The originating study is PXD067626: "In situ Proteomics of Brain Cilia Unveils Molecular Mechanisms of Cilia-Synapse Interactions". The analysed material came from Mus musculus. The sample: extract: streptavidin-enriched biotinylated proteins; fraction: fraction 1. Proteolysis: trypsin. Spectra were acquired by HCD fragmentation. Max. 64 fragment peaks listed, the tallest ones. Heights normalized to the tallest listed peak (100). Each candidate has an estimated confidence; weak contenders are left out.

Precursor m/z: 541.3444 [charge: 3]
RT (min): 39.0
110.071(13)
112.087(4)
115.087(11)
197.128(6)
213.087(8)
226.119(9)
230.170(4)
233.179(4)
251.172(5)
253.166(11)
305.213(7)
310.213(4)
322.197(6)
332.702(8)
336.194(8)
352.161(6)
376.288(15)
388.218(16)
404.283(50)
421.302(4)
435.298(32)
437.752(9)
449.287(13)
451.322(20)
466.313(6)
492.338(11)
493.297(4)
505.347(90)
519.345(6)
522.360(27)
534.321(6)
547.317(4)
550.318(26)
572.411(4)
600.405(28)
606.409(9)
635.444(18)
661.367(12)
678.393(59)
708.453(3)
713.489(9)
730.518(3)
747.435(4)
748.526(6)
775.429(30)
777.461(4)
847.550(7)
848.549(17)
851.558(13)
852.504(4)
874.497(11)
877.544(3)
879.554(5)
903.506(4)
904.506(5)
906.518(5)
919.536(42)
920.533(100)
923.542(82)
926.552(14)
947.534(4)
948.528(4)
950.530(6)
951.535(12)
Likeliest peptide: (tmtpro)-STGPQVILAK(tmtpro)
How sure: 99%
Other contenders: none close
Formula: C61[13C]14H130N14[15N]4O20; Precursor mass error: +3.3 ppm; Cleavages seen: 7 of 9; Precursor neutral mass: 1621.011 Da; Residues the ladder does not order: S1-T2, P4-Q5
Peak identities: tag ion 305.213; y1 451.322; b2 493.297; y2 522.360; b3 550.318; y3 635.444; y4-H2O 730.518; a5 747.435; y4 748.526; b5 775.429; b6 874.497